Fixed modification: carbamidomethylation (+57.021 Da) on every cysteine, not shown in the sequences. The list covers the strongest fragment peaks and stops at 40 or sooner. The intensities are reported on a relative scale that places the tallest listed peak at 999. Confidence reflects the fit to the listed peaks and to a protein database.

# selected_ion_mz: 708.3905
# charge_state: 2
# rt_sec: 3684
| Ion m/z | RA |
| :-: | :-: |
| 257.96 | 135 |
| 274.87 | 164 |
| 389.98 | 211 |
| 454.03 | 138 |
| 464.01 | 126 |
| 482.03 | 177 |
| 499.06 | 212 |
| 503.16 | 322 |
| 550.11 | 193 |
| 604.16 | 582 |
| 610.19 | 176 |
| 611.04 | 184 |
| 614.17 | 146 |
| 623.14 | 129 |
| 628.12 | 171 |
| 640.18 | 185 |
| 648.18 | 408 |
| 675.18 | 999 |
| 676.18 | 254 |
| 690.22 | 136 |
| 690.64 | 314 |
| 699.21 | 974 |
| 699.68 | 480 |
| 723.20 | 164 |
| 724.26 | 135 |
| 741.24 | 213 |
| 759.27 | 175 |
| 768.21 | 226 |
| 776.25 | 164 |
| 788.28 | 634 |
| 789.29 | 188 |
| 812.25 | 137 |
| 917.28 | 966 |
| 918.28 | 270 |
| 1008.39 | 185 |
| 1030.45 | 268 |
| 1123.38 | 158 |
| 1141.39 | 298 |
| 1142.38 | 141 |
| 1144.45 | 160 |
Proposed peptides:
1) LGTNLEIATLDQK, 0.99
PTMs: none | Molecular formula: C61H106N16O22 | Monoisotopic mass: 1414.7668 Da
Peak labels: y2-NH3 257.96, y2 274.87, y3 389.98, b5-NH3 482.03, b5 499.06, y4 503.16, y5 604.16, b6-H2O 610.19, y11-H2O++ 614.17, y11++ 623.14, b6 628.12, y6 675.18, y6 M+1 676.18, parent-H2O++ 699.21, b7-H2O 723.20, b7 741.24, y7 788.28, y7 M+1 789.29, b8 812.25, y8 917.28, y8 M+1 918.28, b10-H2O 1008.39, y9 1030.45, b11-H2O 1123.38, b11 1141.39, b11 M+1 1142.38, y10 1144.45

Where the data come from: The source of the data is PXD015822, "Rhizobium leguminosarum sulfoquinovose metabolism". The biological material was derived from Rhizobium cf. leguminosarum. Conditions of this sample: material: whole cell lysate; treatment: sulfoquinovose. Proteolysis: trypsin. Acquisition details: instrument LTQ Orbitrap Elite, fragmentation CID. Expect fragment mass errors of up to 0.5 m/z.